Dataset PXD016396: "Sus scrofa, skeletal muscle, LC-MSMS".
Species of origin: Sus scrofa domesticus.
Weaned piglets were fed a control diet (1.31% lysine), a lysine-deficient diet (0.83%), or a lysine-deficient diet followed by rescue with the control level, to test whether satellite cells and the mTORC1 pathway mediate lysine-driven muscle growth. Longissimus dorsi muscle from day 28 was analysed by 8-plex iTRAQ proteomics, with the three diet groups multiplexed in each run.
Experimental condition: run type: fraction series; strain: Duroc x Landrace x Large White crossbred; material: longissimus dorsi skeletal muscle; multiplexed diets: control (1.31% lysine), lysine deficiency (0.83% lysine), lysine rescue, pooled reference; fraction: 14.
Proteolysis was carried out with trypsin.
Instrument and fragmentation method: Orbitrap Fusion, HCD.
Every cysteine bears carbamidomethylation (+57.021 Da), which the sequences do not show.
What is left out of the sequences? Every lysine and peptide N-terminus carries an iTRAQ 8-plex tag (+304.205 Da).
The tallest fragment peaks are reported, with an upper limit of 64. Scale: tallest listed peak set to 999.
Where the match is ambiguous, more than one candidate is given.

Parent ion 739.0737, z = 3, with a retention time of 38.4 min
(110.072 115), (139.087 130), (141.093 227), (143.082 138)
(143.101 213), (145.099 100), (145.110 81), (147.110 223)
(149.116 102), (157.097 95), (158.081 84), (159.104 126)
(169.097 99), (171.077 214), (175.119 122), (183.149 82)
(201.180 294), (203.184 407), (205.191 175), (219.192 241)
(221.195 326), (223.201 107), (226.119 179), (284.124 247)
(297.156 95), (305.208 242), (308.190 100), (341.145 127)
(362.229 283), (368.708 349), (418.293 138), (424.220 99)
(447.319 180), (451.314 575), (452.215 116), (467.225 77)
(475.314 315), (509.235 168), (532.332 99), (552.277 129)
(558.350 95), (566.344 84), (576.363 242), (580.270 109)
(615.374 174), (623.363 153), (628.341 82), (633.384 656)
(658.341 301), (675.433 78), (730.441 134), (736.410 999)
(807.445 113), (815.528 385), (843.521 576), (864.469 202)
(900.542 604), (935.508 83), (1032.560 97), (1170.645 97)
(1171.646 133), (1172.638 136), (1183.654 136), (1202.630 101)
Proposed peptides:
1. GLTGPIGP[+15.9949]P[+15.9949]GPAGAP[+15.9949]GDK 0.75
2. other 0.25
Precursor neutral mass: 2214.199 Da
Labelled peaks: [(736.410, "y4"), (633.384, "b4"), (900.542, "b7"), (843.521, "b6"), (451.314, "y1"), (815.528, "a6"), (368.708, "y4^2"), (475.314, "b2"), (658.341, "y11^2"), (362.229, "b1"), (284.124, "internal GP[+15.9949]P[+15.9949]"), (576.363, "b3"), (171.077, "internal GP[+15.9949]"), (864.469, "y6"), (447.319, "a2"), (226.119, "internal GPA"), (615.374, "b4-H2O"), (509.235, "internal P[+15.9949]P[+15.9949]GPAG"), (623.363, "y3"), (143.082, "internal GP[+15.9949]-CO"), (1183.654, "b10"), (730.441, "b5"), (341.145, "internal GP[+15.9949]P[+15.9949]G"), (452.215, "internal P[+15.9949]P[+15.9949]GPA"), (807.445, "y5"), (1202.630, "y10"), (424.220, "y6-NH3^2"), (169.097, "internal PA"), (1032.560, "y8"), (297.156, "internal PAGA"), (558.350, "b3-H2O"), (566.344, "y2"), (935.508, "y7"), (467.225, "internal P[+15.9949]GPAGA")]